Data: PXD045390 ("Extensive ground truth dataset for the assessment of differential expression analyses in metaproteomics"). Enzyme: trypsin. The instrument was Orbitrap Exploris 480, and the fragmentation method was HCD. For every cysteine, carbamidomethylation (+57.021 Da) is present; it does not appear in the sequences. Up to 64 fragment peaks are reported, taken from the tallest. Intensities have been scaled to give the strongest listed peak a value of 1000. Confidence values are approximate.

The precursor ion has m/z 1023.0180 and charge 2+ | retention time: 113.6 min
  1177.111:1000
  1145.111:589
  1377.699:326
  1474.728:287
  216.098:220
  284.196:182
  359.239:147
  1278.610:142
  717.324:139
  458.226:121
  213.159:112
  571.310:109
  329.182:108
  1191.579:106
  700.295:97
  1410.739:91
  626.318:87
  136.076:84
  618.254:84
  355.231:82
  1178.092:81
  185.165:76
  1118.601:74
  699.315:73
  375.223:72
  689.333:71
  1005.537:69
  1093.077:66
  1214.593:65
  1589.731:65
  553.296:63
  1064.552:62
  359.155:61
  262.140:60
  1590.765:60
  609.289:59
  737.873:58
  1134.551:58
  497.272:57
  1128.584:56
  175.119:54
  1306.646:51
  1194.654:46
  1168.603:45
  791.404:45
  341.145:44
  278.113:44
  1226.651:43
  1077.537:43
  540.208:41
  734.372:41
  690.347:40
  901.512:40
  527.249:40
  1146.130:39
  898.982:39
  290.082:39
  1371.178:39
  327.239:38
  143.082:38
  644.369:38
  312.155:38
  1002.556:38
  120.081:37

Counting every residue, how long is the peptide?
Peptide length = 20 residues.

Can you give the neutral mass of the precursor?
A neutral mass of 2044.021 Da follows from (m/z − 1.00728) × 2.

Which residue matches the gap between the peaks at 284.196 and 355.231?
The spacing of 71.035 matches alanine (A), whose residue mass is 71.037.

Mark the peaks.
262.140 is y2 | 375.223 is y3 | 734.372 is y6 | 1077.537 is y9 | 1134.551 is y10 | 1191.579 is y11 | 1278.610 is y12 | 1377.699 is y13 | 689.333 is y13²⁺ | 1474.728 is y14 | 737.873 is y14²⁺ | 1589.731 is y15 | 213.159 is b2 | 284.196 is b3 | 355.231 is b4 | 571.310 is b6 | 553.296 is b6-H2O | 185.165 is a2 | 327.239 is a4 | 312.155 is int DPV | 359.155 is int AATD

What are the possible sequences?
VLAATDPVSGGPM[Oxidation]VDMILDK
Conf.: good
Next best: none found
Probably co-isolated: GGYFDQPYDTSAVADIVAR [z=2] - 175.119 is y1 | 278.113 is b3 | 540.208 is b5 | 644.369 is y6 | 901.512 is y9 | 1002.556 is y10